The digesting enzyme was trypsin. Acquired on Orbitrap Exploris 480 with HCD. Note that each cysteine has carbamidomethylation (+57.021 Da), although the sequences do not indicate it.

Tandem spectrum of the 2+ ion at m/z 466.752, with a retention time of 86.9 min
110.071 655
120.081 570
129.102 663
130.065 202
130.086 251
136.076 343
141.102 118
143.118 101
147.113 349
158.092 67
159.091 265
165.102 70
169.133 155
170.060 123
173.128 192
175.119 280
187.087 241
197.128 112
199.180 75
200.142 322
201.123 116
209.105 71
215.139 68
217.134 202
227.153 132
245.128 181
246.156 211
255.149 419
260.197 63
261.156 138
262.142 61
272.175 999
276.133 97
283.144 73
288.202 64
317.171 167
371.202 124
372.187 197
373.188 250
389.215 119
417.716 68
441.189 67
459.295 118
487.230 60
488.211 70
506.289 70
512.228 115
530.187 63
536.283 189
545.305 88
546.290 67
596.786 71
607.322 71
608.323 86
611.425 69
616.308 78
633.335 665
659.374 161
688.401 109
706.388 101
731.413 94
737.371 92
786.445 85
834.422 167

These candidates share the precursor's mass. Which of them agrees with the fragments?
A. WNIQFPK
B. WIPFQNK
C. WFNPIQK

Select B (WIPFQNK). Matching the b and y ions to the spectrum gives 1 for A, 6 for B and 1 for C.

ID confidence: 99%
Interpreted peaks:
120.08: Imm-F
129.10: y1-H2O
130.09: y1-NH3
147.11: y1
159.09: Imm-W
261.16: y2
272.18: a2
317.17: y5++
371.20: y3-H2O
372.19: y3-NH3
373.19: internal-PFQ
389.22: y3
487.23: internal-PFQN
536.28: y4
616.31: y5-NH3
633.34: y5